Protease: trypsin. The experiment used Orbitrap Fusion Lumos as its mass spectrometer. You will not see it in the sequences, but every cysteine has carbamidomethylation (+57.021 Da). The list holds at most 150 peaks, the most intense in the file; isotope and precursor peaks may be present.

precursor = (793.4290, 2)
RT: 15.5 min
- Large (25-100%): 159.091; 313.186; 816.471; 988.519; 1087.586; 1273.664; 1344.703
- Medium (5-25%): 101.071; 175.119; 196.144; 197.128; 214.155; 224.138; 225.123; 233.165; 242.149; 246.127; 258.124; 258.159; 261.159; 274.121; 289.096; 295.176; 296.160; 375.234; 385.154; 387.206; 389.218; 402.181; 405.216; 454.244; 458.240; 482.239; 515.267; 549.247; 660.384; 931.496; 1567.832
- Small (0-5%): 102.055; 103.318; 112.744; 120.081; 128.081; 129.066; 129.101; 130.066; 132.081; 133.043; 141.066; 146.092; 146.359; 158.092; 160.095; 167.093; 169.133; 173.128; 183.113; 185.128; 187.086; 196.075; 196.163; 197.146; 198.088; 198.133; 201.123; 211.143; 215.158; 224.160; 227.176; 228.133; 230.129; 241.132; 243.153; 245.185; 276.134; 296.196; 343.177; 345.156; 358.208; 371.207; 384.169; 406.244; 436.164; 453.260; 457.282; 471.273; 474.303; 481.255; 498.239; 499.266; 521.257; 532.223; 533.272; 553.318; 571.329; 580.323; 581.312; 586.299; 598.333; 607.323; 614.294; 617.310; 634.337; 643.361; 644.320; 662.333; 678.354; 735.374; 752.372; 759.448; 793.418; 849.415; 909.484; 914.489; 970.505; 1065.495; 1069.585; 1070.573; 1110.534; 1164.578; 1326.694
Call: QLAWVGDGVWVSIR
Chance of being right: 99%
PTMs: none | Monoisotopic mass: 1584.8413 Da | Precursor error: +1.4 ppm | Intensity explained: 69% | Cleavages seen: 11 of 13 | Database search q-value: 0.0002 | Order not shown by the fragments: Q1-L2, S12-I13
Interpreted peaks: 101.07 is a1 | 158.09 is y1-NH3 | 159.09 is imm(W) | 160.10 is imm(W) iso1 | 173.13 is int(SI-CO) | 175.12 is y1 | 183.11 is int(SI-H2O) | 185.13 is int(LA) | 201.12 is int(SI) | 214.16 is a2 | 215.16 is a2 iso1 | 224.14 is b2-H2O | 225.12 is b2-NH3 | 230.13 is int(AW-CO) | 242.15 is b2 | 243.15 is b2 iso1 | 258.12 is int(AW) | 295.18 is b3-H2O | 296.16 is b3-NH3 | 313.19 is b3 | 343.18 is int(WVG) | 358.21 is y3-NH3 | 371.21 is int(LAW) | 375.23 is y3 | 471.27 is a4 | 474.30 is y4 | 481.26 is b4-H2O | 482.24 is b4-NH3 | 499.27 is b4 | 580.32 is b5-H2O | 581.31 is b5-NH3 | 598.33 is b5 | 643.36 is y5-NH3 | 660.38 is y5 | 752.37 is b7-H2O | 759.45 is y6 | 816.47 is y7 | 931.50 is y8 | 970.51 is y9-H2O | 988.52 is y9 | 1069.59 is y10-H2O | 1087.59 is y10 | 1273.66 is y11 | 1326.69 is y12-H2O | 1344.70 is y12